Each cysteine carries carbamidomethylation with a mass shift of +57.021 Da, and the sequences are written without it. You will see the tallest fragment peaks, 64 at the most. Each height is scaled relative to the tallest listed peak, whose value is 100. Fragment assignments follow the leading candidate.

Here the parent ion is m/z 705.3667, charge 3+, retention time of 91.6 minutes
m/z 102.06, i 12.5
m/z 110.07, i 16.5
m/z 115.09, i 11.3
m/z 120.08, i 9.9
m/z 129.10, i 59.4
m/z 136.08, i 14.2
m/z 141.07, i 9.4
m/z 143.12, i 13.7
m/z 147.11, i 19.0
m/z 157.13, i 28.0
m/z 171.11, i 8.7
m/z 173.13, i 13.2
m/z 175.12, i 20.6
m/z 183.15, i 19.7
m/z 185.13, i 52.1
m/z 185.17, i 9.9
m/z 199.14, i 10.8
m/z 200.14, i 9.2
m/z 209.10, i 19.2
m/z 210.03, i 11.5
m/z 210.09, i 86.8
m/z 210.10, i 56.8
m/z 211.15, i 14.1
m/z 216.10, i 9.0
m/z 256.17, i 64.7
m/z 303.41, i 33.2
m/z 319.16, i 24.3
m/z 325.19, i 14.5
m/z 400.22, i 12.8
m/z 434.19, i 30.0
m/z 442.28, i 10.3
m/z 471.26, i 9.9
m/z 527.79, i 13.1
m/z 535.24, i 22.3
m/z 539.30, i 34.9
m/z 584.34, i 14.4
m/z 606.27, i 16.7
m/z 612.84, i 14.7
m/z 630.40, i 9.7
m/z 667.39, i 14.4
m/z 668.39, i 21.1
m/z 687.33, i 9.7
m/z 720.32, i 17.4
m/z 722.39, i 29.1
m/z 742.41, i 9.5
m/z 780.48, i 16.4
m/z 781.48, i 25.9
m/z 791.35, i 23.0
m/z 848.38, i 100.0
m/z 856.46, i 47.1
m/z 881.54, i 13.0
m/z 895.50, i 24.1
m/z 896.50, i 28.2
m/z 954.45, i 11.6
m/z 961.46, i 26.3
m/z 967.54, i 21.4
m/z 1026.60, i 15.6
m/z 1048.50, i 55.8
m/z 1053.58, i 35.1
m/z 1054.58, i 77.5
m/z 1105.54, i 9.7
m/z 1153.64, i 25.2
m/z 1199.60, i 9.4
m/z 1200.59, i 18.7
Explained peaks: {"848.38": "y_9", "256.17": "AAL internal", "129.10": "y_1-18", "1048.50": "y_11", "856.46": "b_9", "434.19": "y_4", "961.46": "y_10", "319.16": "y_3", "791.35": "y_8", "535.24": "y_5", "147.11": "y_1", "720.32": "y_7", "606.27": "y_6", "325.19": "NPL internal", "584.34": "b_6", "400.22": "b_4", "102.06": "immonium E", "471.26": "b_5", "742.41": "b_8", "200.14": "b_2"}
Top hit: AKEAALGTNPLSLGANATN[Deamidated]GDK (very strong, 99%)
Mods: deamidation on N19; Chemical formula: C88H148N26O34; Mass error: +6.2 ppm; Matched intensity: 38%; Bonds covered: 16 of 21; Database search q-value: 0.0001; Precursor neutral mass: 2113.078 Da

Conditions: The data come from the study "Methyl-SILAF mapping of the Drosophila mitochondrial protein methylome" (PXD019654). The biological source of the sample is Drosophila melanogaster. The sample was digested using trypsin. Fragmented using HCD.